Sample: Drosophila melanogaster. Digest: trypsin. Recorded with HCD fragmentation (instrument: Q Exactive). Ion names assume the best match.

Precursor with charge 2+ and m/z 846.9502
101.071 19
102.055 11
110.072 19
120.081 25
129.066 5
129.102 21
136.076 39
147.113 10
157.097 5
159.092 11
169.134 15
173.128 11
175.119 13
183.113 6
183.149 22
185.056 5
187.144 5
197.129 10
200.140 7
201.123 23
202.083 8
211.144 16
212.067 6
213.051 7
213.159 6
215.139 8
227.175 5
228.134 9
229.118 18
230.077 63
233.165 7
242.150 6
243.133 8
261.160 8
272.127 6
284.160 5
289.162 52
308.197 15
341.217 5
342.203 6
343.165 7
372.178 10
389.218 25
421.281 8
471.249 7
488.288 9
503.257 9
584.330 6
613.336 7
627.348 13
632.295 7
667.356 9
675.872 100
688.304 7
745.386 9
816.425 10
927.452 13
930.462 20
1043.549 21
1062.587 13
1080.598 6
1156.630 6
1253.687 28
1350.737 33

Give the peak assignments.
175.119	y1
289.162	y2
503.257	y4
632.295	y5
745.386	y6
816.425	y7
930.462	y8
1043.549	y9
1156.630	y10
1253.687	y11
627.348	y11(2+)
1350.737	y12
675.872	y12(2+)
230.077	b2
343.165	b3
667.356	y12-NH3(2+)
212.067	b2-H2O
213.051	b2-NH3
202.083	a2
183.149	internal-LP-CO
200.140	internal-NL-CO
201.123	internal-EV-CO
211.144	internal-LP
215.139	internal-LE-CO
227.175	internal-IL
228.134	internal-NL
229.118	internal-EV
243.133	internal-LE
308.197	internal-LPP
341.217	internal-ILN
342.203	internal-LEV
421.281	internal-LPPI
102.055	E immonium

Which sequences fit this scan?
DNLPPILNALEVDNR
Reliability: secure
Runners-up: none